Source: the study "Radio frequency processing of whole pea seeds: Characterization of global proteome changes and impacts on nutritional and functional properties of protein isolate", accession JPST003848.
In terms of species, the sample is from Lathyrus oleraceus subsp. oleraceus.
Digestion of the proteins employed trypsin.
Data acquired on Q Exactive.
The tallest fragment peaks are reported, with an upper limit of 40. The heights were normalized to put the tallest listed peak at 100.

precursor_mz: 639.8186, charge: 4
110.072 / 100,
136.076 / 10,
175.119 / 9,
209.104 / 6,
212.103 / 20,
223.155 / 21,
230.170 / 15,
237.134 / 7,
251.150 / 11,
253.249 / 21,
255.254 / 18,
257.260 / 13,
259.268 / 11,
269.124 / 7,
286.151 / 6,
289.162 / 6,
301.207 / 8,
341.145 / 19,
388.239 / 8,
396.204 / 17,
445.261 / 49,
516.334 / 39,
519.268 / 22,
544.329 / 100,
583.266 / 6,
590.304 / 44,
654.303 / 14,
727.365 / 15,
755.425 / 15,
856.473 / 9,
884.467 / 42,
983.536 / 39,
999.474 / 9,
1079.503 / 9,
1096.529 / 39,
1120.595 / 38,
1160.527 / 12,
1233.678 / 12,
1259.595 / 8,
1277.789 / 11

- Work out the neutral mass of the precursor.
  Multiplying (m/z − 1.00728) by 4 gives a neutral mass of 2555.245 Da.

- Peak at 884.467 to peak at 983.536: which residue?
  They sit 99.069 apart, and that matches valine (V) (residue mass 99.068).

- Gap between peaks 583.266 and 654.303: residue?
  The gap amounts to 71.037; the matching residue is alanine (A) at residue mass 71.037.

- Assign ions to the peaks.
  110.07 = imm. H | 136.08 = imm. Y | 175.12 = y1 | 209.10 = int. HA | 212.10 = int. PN | 223.16 = int. HI-CO | 230.17 = whole tag | 237.13 = int. VH | 251.15 = int. HI | 269.12 = int. PGN | 289.16 = y2 | 301.21 = b1 | 341.15 = int. PNE | 388.24 = b2 | 445.26 = b3 | 516.33 = a4 | 519.27 = y4-CH4SO | 544.33 = b4 | 583.27 = y4 | 590.30 = y5-CH4SO | 654.30 = y5 | 727.37 = y6-CH4SO | 755.43 = b6 | 856.47 = a7 | 884.47 = b7 | 983.54 = b8 | 999.47 = y9-CH4SO | 1096.53 = y10-CH4SO | 1120.60 = b9 | 1160.53 = y10 | 1233.68 = b10 | 1259.60 = y11-CH4SO

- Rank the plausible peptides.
    (+229.16)-ASGVPNEVHIYPGNTHAFM(+15.99)NR (almost certain)

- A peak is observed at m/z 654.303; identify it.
  The identity of the m/z 654.303 peak is y5: the last 5 residues (AFMNR), charge 1+.

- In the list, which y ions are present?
  y1, y2, y4, y5 and y10.

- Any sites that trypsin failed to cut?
  No, none.